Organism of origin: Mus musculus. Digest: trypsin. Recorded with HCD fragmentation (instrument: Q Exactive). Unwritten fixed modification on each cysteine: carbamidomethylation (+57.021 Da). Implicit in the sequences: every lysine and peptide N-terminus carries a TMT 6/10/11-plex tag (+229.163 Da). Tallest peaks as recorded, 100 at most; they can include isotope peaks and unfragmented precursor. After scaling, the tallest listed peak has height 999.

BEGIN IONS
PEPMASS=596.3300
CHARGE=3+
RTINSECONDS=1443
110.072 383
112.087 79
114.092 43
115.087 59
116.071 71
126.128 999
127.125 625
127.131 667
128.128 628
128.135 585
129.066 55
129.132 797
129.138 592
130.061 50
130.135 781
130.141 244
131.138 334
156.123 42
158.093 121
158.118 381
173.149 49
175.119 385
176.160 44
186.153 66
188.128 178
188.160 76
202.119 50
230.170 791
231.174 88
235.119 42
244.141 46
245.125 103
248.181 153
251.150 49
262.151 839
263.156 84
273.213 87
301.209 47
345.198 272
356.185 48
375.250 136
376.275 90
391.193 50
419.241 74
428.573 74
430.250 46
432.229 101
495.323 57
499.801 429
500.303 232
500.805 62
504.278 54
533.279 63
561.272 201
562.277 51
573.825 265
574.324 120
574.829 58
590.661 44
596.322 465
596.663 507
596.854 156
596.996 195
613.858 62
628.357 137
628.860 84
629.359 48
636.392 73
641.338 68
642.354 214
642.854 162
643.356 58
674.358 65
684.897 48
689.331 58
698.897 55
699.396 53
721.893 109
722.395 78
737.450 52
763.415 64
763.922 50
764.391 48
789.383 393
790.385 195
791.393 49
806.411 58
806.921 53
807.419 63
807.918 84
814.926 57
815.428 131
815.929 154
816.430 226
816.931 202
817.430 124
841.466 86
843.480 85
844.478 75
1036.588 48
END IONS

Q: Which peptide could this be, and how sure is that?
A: DSELDKHLESR
Reliability: very strong, 99%

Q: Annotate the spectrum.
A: y1 175.119, y2 262.151, y3 391.193, y4 504.278, y5 641.338, y6²⁺ 499.801, y8²⁺ 613.858, y10²⁺ 721.893, b1 345.198, b2 432.229, b3 561.272, b4 674.358, b5 789.383, b6²⁺ 573.825, b7²⁺ 642.354, b8²⁺ 698.897, b9²⁺ 763.415, y1-NH3 158.093, y2-H2O 244.141, y2-NH3 245.125, a3 533.279, internal HL 251.150, internal KH 495.323, internal KHLE 737.450, immonium H 110.072, immonium R-NH3 112.087, intact tag 230.170, reporter ion 126.128, reporter ion 127.125, reporter ion 127.131, reporter ion 128.128, reporter ion 128.135, reporter ion 129.132, reporter ion 129.138, reporter ion 130.135, reporter ion 130.141, reporter ion 131.138, intact tag 13C 231.174, y2 13C 263.156, y6²⁺ 13C 500.303, y6²⁺ 13C2 500.805, b3 13C 562.277, b6²⁺ 13C 574.324, b6²⁺ 13C2 574.829, b7²⁺ 13C 642.854, b7²⁺ 13C2 643.356, b8²⁺ 13C 699.396, y10²⁺ 13C 722.395, b9²⁺ 13C 763.922, b5 13C 790.385, b5 13C2 791.393

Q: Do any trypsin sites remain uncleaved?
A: 1 (after K6).

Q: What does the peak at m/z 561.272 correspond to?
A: m/z 561.272 represents b3, namely the first 3 residues (DSE), charge 1+.

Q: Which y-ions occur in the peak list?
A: y1, y2, y3, y4, y5, y6, y8 and y10.

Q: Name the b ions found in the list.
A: b1, b2, b3, b4, b5, b6, b7, b8 and b9.